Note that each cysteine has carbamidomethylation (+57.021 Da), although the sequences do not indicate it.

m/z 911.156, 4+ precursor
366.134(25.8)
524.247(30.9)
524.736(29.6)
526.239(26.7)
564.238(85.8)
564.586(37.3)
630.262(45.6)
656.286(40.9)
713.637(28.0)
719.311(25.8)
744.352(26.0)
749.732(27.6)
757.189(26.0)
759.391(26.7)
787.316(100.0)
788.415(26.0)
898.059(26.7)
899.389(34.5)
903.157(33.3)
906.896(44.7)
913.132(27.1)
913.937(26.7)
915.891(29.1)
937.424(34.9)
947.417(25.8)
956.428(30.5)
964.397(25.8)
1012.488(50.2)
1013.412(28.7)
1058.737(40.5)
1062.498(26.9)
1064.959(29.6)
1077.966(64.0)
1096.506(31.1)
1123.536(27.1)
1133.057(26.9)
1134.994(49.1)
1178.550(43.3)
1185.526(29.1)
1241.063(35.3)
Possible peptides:
- CIHSSAMPQNYQDSLGHEVIVNNQCST(-h2o)NSLQK [0.15]
- CIHSSAMPQNYQDSLGHEVIVNNQCSTNS(-h2o)LQK [0.10]
- CIHSSAMPQNYQDSLGHEVIVNNQCS(-h2o)TNSLQK [0.10]
Ion assignments (best match):
366.134(25.8) (n/a)
524.247(30.9) (y9^2)
524.736(29.6) (n/a)
526.239(26.7) (n/a)
564.238(85.8) (n/a)
564.586(37.3) (n/a)
630.262(45.6) (n/a)
656.286(40.9) (b6)
713.637(28.0) (n/a)
719.311(25.8) (n/a)
744.352(26.0) (n/a)
749.732(27.6) (n/a)
757.189(26.0) (n/a)
759.391(26.7) (y7)
787.316(100.0) (b7)
788.415(26.0) (n/a)
898.059(26.7) (n/a)
899.389(34.5) (n/a)
903.157(33.3) (n/a)
906.896(44.7) (p-NH3^4)
913.132(27.1) (n/a)
913.937(26.7) (n/a)
915.891(29.1) (n/a)
937.424(34.9) (n/a)
947.417(25.8) (n/a)
956.428(30.5) (n/a)
964.397(25.8) (n/a)
1012.488(50.2) (n/a)
1013.412(28.7) (n/a)
1058.737(40.5) (n/a)
1062.498(26.9) (n/a)
1064.959(29.6) (n/a)
1077.966(64.0) (b19^2)
1096.506(31.1) (n/a)
1123.536(27.1) (y30^3)
1133.057(26.9) (n/a)
1134.994(49.1) (n/a)
1178.550(43.3) (n/a)
1185.526(29.1) (n/a)
1241.063(35.3) (b22^2)

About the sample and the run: Experimental condition: organism: Macaca fascicularis; material: sperm. Proteolytic enzyme: trypsin. For these measurements the instrument was timsTOF Pro.